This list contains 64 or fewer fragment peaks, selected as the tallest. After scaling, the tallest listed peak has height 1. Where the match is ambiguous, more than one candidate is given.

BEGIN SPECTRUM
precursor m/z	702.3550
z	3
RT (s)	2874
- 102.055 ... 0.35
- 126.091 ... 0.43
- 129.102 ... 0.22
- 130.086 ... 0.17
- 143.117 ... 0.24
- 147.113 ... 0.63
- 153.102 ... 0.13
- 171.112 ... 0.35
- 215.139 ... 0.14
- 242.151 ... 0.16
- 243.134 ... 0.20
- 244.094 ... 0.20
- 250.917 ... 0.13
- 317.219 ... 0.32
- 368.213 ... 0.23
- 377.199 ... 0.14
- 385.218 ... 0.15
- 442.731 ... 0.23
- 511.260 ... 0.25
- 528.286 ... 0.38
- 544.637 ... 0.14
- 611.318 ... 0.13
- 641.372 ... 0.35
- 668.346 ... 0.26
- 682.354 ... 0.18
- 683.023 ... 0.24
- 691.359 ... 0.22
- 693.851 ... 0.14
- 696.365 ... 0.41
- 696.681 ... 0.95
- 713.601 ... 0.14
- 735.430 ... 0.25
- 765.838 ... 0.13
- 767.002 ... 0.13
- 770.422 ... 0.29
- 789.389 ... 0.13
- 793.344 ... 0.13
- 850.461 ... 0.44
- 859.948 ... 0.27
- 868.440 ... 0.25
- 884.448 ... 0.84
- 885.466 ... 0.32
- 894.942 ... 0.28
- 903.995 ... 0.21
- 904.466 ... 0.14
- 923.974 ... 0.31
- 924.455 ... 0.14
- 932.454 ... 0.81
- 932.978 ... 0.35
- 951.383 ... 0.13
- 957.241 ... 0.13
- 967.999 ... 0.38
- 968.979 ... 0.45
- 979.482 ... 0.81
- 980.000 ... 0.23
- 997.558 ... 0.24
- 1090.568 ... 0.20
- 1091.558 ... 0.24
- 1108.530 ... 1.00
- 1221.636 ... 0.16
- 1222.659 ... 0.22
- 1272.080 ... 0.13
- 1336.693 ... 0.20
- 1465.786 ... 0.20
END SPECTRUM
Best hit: (+42.01)-KAGTQIENIEEDFRDGLK (99%)
Modifications: acetylation on the N-terminus | Monoisotopic mass: 2104.0437 Da | Precursor mass error: -0.2 ppm | Cleavages seen: 10 of 17 | From protein: Alpha-actinin-1 (ACTN1, P12814) | Protein positions: 47-64 | Measured neutral mass: 2104.043 Da | Order not shown by the fragments: G3-Q5, E7-N8, E11-D12, F13-D15, G16-L17
Marked peaks:
- y1, 147.11
- y3, 317.22
- y6(2+), 368.21
- y8, 979.48
- y9, 1108.53
- y10(2+), 611.32
- y13(2+), 789.39
- y16(2+), 932.45
- b1, 171.11
- b2, 242.15
- b5, 528.29
- b6, 641.37
- b8, 884.45
- b8(2+), 442.73
- y1-H2O, 129.10
- y1-NH3, 130.09
- y15-H2O(2+), 894.94
- b5-NH3, 511.26
- b7-NH3(2+), 377.20
- a1, 143.12
- parent-H2O(3+), 696.37
- parent-NH3(3+), 696.68
- IE-CO internal, 215.14
- IE internal, 243.13
- EN internal, 244.09
- immonium E, 102.06

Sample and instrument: Sample species: Homo sapiens. Enzyme used for proteolysis: trypsin. How were the ions fragmented? By HCD.